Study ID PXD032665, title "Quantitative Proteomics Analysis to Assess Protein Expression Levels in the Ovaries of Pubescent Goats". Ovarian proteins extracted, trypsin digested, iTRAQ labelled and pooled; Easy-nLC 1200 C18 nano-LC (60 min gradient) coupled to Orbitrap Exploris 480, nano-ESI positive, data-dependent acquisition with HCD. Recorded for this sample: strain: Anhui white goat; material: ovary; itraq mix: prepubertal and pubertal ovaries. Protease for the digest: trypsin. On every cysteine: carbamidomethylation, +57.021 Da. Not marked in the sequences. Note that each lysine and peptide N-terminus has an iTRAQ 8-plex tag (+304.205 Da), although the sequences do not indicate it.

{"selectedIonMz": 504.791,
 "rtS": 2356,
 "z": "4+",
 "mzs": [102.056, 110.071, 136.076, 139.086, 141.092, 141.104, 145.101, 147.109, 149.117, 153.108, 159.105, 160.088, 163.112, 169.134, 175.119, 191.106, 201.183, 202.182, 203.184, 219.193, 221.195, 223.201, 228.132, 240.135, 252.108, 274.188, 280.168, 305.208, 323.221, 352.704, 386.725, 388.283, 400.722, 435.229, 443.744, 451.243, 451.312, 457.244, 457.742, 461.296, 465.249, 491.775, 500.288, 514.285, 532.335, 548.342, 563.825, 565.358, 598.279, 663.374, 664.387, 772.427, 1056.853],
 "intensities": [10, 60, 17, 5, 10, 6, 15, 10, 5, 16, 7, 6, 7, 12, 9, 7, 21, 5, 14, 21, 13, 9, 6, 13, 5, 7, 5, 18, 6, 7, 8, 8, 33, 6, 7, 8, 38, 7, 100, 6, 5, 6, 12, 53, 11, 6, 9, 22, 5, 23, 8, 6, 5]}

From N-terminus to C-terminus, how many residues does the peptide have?
Number of residues: 12.

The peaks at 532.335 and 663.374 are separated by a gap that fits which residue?
Taking the difference yields 131.039, in agreement with methionine (M), residue mass 131.040.

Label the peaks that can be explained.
{"451.31": "y1", "565.36": "y2", "532.34": "b2", "663.37": "b3", "400.72": "b4²⁺", "457.74": "b5²⁺", "514.29": "b6²⁺", "563.83": "b7²⁺", "548.34": "y2-NH3", "500.29": "p-H2O⁴⁺", "228.13": "NL internal", "252.11": "HN internal", "102.06": "Imm-E", "110.07": "Imm-H", "305.21": "intact tag"}

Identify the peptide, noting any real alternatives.
LNMHNLVEPVNK [99%]

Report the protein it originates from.
5'-(N(7)-methylguanosine 5'-triphospho)-[mRNA] hydrolase (DCP1A, A0A452FV89), residues 83 to 94.

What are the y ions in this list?
y1 and y2.

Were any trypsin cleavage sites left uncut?
The peptide contains none.